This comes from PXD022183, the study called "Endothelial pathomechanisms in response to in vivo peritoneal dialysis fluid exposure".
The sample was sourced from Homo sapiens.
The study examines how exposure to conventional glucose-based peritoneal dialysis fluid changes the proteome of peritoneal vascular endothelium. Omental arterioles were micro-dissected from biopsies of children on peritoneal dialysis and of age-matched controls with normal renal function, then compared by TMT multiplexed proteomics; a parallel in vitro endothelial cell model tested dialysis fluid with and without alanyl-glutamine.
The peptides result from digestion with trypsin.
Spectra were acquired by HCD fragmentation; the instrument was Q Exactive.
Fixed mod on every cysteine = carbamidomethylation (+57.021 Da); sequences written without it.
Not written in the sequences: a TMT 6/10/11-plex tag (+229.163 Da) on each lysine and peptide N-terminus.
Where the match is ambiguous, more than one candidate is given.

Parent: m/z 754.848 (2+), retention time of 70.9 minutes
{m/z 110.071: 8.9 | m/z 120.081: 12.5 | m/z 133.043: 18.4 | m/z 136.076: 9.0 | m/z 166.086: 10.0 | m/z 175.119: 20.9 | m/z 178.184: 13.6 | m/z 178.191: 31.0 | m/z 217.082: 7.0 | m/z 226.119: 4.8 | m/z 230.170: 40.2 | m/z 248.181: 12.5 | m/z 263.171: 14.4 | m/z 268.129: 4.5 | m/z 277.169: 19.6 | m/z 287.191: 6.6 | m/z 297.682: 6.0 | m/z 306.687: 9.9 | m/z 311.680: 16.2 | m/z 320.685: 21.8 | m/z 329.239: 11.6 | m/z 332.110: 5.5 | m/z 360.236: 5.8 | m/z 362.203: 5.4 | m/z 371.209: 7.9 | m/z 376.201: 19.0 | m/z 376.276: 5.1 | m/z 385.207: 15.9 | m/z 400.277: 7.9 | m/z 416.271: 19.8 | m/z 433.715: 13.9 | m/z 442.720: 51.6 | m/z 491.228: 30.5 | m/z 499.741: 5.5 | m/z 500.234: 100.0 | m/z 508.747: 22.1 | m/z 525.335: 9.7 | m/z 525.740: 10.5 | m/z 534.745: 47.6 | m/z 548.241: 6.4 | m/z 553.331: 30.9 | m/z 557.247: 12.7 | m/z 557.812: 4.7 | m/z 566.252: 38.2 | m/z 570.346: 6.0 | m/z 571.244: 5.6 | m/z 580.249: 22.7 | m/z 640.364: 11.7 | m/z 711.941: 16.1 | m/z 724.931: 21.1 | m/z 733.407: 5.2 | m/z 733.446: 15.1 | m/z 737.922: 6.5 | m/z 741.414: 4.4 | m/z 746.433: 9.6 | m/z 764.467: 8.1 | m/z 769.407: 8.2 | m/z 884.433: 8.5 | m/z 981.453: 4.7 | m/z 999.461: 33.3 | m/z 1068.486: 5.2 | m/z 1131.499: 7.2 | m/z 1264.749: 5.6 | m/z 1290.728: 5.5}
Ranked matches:
#1 VSHSEDDCLAF (99%)
PTMs: only the fixed ones; Intensity explained: 51%; Bonds covered: 9 of 10; Protein match: Complement C3 (C3, P01024); Location: 1451-1461
Peak annotations: imm H 110.071 | imm F 120.081 | imm C(cam) 133.043 | y1 166.086 | internal-SE 217.082 | whole tag 230.170 | b1 329.239 | internal-SED 332.110 | b5-H2O 2+ 376.201 | b5 2+ 385.207 | b2 416.271 | b6-H2O 2+ 433.715 | b6 2+ 442.720 | b7-H2O 2+ 491.228 | b7 2+ 500.234 | a3 525.335 | b3 553.331 | b8-H2O 2+ 571.244 | b8 2+ 580.249 | b4 640.364 | a5 741.414 | b5 769.407 | b6 884.433 | b7-H2O 981.453 | b7 999.461